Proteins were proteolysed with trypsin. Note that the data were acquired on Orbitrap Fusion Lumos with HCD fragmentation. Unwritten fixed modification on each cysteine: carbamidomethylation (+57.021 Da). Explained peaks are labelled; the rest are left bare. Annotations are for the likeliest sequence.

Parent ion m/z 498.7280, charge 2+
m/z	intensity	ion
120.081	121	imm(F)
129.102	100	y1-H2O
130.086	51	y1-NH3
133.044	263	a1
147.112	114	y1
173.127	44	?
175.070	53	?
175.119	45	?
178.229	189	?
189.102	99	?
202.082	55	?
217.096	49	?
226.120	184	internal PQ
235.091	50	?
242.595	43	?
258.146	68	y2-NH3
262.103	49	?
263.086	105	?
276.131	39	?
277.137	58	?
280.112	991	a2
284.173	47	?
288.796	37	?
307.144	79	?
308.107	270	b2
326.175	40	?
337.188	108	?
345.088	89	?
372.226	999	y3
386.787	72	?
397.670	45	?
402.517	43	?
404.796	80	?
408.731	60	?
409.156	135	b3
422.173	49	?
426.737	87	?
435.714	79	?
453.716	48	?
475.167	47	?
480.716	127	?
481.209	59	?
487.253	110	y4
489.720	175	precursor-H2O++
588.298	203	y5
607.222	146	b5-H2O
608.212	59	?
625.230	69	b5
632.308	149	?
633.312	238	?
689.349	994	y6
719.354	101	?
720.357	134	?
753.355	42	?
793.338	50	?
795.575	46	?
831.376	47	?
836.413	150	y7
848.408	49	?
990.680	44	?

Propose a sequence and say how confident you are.
CFTTDPQK
Posterior probability: 99%

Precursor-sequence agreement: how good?
The deviation from the calculated m/z of 498.7264 is +3.2 ppm.

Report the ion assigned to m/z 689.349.
The ion y6 gives the peak at m/z 689.349; it corresponds to the last 6 residues (TTDPQK), charge 1+.

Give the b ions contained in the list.
b2, b3 and b5.